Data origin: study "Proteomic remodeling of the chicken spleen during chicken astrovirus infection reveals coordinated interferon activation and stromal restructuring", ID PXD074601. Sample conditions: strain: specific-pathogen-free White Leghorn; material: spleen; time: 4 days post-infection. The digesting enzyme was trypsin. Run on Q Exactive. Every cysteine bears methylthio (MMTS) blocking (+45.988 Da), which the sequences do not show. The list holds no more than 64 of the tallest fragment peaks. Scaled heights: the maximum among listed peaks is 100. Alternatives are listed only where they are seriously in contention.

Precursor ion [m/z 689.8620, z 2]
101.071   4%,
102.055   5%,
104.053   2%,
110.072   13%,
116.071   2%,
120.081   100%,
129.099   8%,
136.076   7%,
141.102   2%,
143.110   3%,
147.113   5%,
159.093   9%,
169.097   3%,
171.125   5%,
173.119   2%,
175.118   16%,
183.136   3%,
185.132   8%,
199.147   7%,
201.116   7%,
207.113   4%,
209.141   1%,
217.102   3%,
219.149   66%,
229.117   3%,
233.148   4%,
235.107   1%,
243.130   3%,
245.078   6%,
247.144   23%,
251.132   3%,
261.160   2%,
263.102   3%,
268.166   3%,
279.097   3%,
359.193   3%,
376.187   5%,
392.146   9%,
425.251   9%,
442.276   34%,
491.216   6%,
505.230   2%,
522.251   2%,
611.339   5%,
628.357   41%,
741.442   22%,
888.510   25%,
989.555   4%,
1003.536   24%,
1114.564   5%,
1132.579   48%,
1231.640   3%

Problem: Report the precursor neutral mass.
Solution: Multiplying (m/z − 1.00728) by 2 gives a neutral mass of 1377.709 Da.

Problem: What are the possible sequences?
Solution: FVEDFIWPAVR - 99%

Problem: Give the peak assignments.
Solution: 102.055 Imm-E | 120.081 Imm-F | 141.102 internal PA-CO | 159.093 Imm-W | 169.097 internal PA | 175.118 y1 | 219.149 a2 | 229.117 internal VE | 235.107 internal DF-CO | 245.078 internal ED | 247.144 b2 | 261.160 internal FI | 263.102 internal DF | 268.166 internal PAV | 376.187 b3 | 392.146 internal EDF | 425.251 y4-NH3 | 442.276 y4 | 491.216 b4 | 505.230 internal EDFI | 628.357 y5 | 741.442 y6 | 888.510 y7 | 1003.536 y8 | 1114.564 y9-H2O | 1132.579 y9 | 1231.640 y10

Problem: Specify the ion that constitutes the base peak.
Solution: Ion: Imm-F. m/z: 120.081. Corresponds to the immonium ion of phenylalanine.

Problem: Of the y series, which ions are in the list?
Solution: y1, y4, y5, y6, y7, y8, y9 and y10.